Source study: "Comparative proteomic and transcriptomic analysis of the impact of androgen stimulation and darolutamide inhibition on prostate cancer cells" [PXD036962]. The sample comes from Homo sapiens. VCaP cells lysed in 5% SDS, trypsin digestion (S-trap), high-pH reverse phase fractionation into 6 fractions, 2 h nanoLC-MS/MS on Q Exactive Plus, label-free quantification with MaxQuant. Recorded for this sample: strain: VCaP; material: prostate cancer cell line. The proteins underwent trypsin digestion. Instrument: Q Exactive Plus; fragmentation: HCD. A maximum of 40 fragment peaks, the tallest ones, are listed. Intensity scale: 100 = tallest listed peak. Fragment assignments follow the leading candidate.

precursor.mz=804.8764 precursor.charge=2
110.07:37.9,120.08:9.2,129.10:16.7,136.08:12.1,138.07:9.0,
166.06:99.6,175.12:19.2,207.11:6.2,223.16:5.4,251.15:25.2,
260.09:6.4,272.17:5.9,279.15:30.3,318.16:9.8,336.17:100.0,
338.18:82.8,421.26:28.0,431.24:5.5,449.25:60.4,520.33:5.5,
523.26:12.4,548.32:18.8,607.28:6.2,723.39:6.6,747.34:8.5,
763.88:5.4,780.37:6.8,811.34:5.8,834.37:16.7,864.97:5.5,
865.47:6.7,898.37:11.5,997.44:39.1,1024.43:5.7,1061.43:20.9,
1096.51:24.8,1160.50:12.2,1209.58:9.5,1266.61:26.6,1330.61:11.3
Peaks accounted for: [(175.12, "y1"), (338.18, "y2"), (607.28, "y5"), (811.34, "y7"), (898.37, "y8"), (1061.43, "y9"), (1160.50, "y10"), (1330.61, "y12"), (166.06, "b1"), (279.15, "b2"), (336.17, "b3"), (449.25, "b4"), (548.32, "b5"), (747.34, "y7-CH4SO"), (834.37, "y8-CH4SO"), (997.44, "y9-CH4SO"), (1096.51, "y10-CH4SO"), (1266.61, "y12-CH4SO"), (318.16, "b3-H2O"), (431.24, "b4-H2O"), (138.07, "a1"), (251.15, "a2"), (421.26, "a4"), (520.33, "a5"), (110.07, "H immonium"), (136.08, "Y immonium")]
Plausible peptides:
1. (+27.99)-HIGLVYSGM(+15.99)GPDYR	90%
Monoisotopic mass: 1607.7402 Da; Intensity explained: 87%; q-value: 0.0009; Protein's organism: Homo sapiens; Precursor neutral mass: 1607.738 Da; Order not fixed by the main ion series: G8-M9, G10-D12